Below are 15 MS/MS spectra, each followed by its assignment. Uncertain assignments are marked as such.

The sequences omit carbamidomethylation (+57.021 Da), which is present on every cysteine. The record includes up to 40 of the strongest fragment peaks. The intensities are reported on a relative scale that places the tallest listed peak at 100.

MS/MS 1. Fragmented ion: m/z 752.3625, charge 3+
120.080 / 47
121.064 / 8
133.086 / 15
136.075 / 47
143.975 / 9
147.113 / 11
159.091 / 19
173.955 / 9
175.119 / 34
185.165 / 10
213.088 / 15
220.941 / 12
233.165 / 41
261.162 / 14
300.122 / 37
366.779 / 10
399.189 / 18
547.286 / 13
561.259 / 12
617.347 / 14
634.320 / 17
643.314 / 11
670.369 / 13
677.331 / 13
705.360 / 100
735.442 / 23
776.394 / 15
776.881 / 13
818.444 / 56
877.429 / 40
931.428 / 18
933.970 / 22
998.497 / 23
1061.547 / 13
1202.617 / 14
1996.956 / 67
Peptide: unassigned

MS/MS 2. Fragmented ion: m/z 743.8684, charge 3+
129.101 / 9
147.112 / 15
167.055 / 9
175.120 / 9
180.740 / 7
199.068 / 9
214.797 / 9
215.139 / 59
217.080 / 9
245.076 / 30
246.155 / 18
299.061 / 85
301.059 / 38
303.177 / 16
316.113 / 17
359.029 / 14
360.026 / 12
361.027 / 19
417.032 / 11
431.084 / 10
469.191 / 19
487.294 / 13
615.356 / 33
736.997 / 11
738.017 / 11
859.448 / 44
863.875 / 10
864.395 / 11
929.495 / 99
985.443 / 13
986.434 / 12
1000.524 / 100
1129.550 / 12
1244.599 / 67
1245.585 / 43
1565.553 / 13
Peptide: unidentified

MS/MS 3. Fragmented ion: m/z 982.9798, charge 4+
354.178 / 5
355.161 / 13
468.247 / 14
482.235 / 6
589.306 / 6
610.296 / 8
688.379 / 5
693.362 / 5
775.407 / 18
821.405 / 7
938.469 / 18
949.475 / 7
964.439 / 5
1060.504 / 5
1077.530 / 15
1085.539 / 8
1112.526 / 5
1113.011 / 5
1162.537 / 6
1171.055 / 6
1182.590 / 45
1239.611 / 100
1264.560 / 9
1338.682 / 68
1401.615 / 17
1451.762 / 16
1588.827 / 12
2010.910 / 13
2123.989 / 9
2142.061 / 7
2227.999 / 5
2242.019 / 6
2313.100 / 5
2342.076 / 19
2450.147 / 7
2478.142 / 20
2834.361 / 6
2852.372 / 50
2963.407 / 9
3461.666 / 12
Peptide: LPEQPQQQQPGGQQQDHDTTVHIVGPFYSVQSAQR [99%]
Elemental formula: C169H258N52O57 | Backbone bonds with an ion: 16 of 34 | Protein: Insulin-like growth factor 2 mRNA-binding protein 1 isoform X1 (LOC113494044, A0A7E5VI30) | Residues: 477-511 | Organism: Trichoplusia ni
What each peak is: 589.306 y5, 688.379 y6, 775.407 y7, 938.469 y8, 1085.539 y9, 1182.590 y10, 1239.611 y11, 1338.682 y12, 1451.762 y13, 1588.827 y14, 2142.061 y19, 2852.372 y26, 3461.666 y31, 468.247 b4, 693.362 b6, 949.475 b8, 1077.530 b9, 2242.019 b20, 1171.055 b21 2+, 2478.142 b22, 2834.361 y26-H2O, 2963.407 y27-NH3, 1060.504 b9-NH3, 1162.537 b21-NH3 2+, 2450.147 a22, 354.178 internal QPQ, 355.161 internal PEQ, 482.235 internal QPQQ, 610.296 internal PQQQQ

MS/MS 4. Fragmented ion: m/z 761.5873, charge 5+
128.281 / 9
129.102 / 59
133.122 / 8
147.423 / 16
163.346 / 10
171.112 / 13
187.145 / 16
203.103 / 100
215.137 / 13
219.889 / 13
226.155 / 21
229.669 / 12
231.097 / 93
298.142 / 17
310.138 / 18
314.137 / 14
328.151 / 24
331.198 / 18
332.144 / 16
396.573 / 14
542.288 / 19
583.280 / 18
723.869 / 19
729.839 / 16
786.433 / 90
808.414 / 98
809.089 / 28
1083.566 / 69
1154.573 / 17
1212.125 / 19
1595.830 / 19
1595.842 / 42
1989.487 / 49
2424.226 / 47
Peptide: TETIEPKPEEVQPTETAEAKPAESKPAEPETKPSK [60%]; alternatively anything else [40%]
What each peak is: 331.198 y3, 786.433 y7, 1083.566 y10, 542.288 y10 2+, 1595.830 y15, 1212.125 y23 2+, 808.414 y23 3+, 231.097 b2, 332.144 b3, 1154.573 b10, 129.102 y1-H2O, 314.137 b3-H2O, 203.103 a2, 187.145 internal TI-CO, 215.137 internal TI, 226.155 internal PK, 298.142 internal PAE, 310.138 internal PTE-H2O, 328.151 internal PTE

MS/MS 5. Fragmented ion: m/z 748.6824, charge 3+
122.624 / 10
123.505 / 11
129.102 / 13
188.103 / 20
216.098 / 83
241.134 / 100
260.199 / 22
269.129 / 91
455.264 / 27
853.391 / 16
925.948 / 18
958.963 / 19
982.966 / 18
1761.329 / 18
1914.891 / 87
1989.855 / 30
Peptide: NTNPMTMNNM[+15.9949]HQQAQVQLK [20%]; alternatively NTNPM[+15.9949]TMNNMHQQAQVQLK [20%]; alternatively NTNPMTM[+15.9949]NNMHQQAQVQLK [20%]; alternatively anything else [40%]
The site of the modification is ambiguous.
What each peak is for the leading candidate: 260.199 y2, 1914.891 y16, 216.098 b2, 129.102 y1-H2O, 188.103 a2

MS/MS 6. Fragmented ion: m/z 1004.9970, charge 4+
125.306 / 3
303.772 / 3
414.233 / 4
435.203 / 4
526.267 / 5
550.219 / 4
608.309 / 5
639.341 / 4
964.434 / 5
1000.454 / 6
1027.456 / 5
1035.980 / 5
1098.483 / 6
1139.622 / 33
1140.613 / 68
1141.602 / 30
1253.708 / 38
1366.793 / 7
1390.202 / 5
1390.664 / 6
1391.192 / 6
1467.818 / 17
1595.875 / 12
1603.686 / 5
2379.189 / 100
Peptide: EAPASGAAALTALNPSTDPLVAAQYAPVRDAPPAPDDEMR [60%]; alternatively anything else [40%]
What each peak is: 435.203 y3, 550.219 y4, 1027.456 y9, 1098.483 y10, 964.434 y17 2+, 2379.189 y22

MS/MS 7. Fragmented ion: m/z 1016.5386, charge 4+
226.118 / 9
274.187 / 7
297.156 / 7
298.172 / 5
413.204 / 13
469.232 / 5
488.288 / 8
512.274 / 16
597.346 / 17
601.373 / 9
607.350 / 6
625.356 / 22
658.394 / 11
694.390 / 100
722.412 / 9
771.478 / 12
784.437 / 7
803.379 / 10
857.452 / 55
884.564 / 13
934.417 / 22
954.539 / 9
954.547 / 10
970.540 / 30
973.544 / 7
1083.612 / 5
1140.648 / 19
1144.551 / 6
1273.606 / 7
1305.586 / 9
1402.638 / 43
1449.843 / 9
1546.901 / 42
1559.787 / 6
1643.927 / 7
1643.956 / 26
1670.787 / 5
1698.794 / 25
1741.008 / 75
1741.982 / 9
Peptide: PSIDVLPPPGPPMEMPLEEPQAPPPPVIGIIYPPPEVR [90%]
Elemental formula: C190H296N42O52S2 | Backbone bonds with an ion: 16 of 37 | Protein: Splicing factor 3A subunit 1 (LOC113493418, A0A7E5VFX0) | Residues: 2-39 | Organism: Trichoplusia ni
What each peak is: 274.187 y2, 694.390 y6, 857.452 y7, 970.540 y8, 1083.612 y9, 1140.648 y10, 1449.843 y13, 1546.901 y14, 1643.956 y15, 1741.008 y16, 298.172 b3, 413.204 b4, 512.274 b5, 625.356 b6, 722.412 b7, 973.544 b10, 607.350 b6-H2O, 226.118 internal PQ, 297.156 internal PQA, 469.232 internal PLEE, 488.288 internal PPPPV, 601.373 internal PPPPVI

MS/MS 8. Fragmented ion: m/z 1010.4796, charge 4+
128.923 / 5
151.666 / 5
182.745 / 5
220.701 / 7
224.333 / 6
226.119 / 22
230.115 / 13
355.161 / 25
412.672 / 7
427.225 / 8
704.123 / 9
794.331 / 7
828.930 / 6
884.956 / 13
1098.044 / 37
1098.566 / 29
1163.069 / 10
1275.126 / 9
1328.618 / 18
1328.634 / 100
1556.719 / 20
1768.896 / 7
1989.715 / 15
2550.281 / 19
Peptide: TQNSANKPDFEEEPQEPETVLVVEPPERIEDEESK [60%]; alternatively anything else [40%]
What each peak is: 1328.634 y11, 1556.719 y13, 1768.896 y15, 884.956 y15 2+, 1098.044 y19 2+, 1275.126 y22 2+, 230.115 b2, 226.119 internal PQ, 355.161 internal EPQ

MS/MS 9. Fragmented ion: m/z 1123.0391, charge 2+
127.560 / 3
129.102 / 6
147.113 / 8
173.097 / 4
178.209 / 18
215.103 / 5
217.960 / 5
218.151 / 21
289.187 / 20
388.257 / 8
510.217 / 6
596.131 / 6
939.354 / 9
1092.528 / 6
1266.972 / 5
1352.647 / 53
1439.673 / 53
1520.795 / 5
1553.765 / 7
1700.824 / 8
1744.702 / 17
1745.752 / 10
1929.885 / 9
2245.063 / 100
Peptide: not identified

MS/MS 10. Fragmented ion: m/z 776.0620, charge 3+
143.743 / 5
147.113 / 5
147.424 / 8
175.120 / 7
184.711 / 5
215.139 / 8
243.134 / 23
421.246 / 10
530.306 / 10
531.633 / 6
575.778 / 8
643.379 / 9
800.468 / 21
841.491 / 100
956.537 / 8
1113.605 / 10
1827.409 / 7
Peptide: LEAAEQGAELEAGTNPTLQQVR via the M+1 peak [90%]
Elemental formula: C97H161N29O37 | Backbone bonds with an ion: 5 of 21
What each peak is: 175.120 y1, 530.306 y4, 841.491 y7, 421.246 y7 2+, 1113.605 y10, 243.134 b2, 215.139 a2

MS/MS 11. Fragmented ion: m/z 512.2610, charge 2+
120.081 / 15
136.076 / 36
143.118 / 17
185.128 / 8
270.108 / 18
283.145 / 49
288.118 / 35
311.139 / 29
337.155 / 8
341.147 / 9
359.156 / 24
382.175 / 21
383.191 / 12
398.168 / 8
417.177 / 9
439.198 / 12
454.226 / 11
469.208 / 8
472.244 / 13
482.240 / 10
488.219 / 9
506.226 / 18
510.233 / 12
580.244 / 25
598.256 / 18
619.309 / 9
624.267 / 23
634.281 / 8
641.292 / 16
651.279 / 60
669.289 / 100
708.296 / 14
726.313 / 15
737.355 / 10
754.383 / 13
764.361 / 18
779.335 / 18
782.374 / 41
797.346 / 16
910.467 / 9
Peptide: unknown

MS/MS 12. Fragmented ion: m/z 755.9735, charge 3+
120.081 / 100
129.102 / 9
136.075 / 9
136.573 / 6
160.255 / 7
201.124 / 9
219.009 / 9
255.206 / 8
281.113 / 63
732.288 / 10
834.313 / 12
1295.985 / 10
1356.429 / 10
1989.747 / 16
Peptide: KDTDSYYQRM[+15.9949]QCDHCSR [60%]; alternatively KEEKEEEESDDDM[+15.9949]GFGLFD via the M+1 peak [15%]; alternatively anything else [25%]
More than one sequence is compatible with the scan.
What each peak is for the leading candidate: 834.313 y6, 136.075 immonium Y

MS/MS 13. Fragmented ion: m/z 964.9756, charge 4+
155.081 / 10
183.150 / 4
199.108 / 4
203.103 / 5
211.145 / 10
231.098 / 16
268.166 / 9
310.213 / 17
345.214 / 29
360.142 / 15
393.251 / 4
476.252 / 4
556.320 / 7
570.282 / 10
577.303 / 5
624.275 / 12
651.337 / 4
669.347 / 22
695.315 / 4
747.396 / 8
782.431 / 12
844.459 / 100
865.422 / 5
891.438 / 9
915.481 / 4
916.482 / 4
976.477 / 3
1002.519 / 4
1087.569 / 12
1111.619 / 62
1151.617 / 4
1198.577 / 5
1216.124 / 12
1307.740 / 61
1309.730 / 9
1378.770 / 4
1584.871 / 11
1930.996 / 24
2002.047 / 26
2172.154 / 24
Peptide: TEEPLVLGDTDEQEEGLATGEQHAPVPGLPGLTMPTK [90%]
Elemental formula: C166H266N42O61S | Backbone bonds with an ion: 16 of 36 | Protein: WD repeat-containing protein 3 (LOC113492037, A0A7E5VA11) | Residues: 697-733 | Organism: Trichoplusia ni
What each peak is: 345.214 y3, 476.252 y4, 577.303 y5, 844.459 y8, 1111.619 y11, 556.320 y11 2+, 1307.740 y13, 1378.770 y14, 915.481 y18 2+, 1930.996 y19, 2002.047 y20, 2172.154 y22, 231.098 b2, 360.142 b3, 570.282 b5, 669.347 b6, 782.431 b7, 651.337 b6-H2O, 203.103 a2, 155.081 internal PG, 183.150 internal PL-CO, 199.108 internal PT, 211.145 internal PL, 268.166 internal APV, 310.213 internal PLV

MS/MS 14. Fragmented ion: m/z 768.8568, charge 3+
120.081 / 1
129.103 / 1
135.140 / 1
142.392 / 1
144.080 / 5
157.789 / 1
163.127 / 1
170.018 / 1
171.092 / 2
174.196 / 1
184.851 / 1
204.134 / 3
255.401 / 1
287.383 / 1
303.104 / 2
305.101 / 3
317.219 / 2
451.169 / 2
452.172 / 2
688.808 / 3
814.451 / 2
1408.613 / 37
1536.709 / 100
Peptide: none found

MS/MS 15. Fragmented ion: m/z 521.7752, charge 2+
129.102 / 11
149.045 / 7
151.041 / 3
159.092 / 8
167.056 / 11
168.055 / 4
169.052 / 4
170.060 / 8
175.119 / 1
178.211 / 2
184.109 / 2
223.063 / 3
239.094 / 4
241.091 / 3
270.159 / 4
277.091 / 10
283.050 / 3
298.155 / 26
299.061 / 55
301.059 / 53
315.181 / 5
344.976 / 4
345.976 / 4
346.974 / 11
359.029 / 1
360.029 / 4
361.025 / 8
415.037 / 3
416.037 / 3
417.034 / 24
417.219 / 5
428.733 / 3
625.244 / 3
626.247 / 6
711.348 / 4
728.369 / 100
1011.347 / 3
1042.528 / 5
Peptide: WKPVDQNR [70%]; alternatively anything else [30%]
What each peak is: 175.119 y1, 417.219 y3, 728.369 y6, 428.733 y7 2+, 315.181 b2, 711.348 y6-NH3, 298.155 b2-NH3, 159.092 immonium W

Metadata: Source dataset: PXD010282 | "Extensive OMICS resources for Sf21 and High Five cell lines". Species listed for the study: Spodoptera frugiperda and Trichoplusia ni. The proteins had been digested by trypsin. Note that fragments of known charge are reported as if singly charged.